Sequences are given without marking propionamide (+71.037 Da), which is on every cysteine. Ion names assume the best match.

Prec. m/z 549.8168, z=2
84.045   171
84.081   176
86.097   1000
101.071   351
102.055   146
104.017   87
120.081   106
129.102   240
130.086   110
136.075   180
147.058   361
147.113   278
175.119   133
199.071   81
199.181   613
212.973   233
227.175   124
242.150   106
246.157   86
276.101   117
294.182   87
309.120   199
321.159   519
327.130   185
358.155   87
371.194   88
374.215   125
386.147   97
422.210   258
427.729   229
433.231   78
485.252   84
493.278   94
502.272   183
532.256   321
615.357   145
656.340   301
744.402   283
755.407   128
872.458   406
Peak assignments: 175.119 is y1 +R, 246.157 is y2 +A, 374.215 is y3 +Q, 502.272 is y4 +Q, 615.357 is y5 +L, 744.402 is y6 +E, 872.458 is y7 +Q, 493.278 is y8²⁺ +I, 227.175 is b2 +LI, 485.252 is y4-NH3, 427.729 is y7-H2O²⁺, 199.181 is a2, 242.150 is int(IQ), 371.194 is int(IQE), 84.045 is Imm-E-H2O, 86.097 is Imm-L/I, 101.071 is Imm-Q, 102.055 is Imm-E
Peptide call: LIQELQQAR - high
Mods: none | Formula: C47H83N15O15 | Calculated monoisotopic mass: 1097.6193 Da | Precursor error: -0.2 ppm | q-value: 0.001 | Peptide ends: one end was not made by the enzyme

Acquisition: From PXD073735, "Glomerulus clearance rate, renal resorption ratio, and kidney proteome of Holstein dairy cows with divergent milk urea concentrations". The biological source of the sample is Bos taurus. Recorded for this sample: strain: German Holstein; material: kidney cortex and medulla; medium: total mixed ration, 15% crude protein. Digestion of the proteins employed trypsin. Instrument | Q Exactive HF.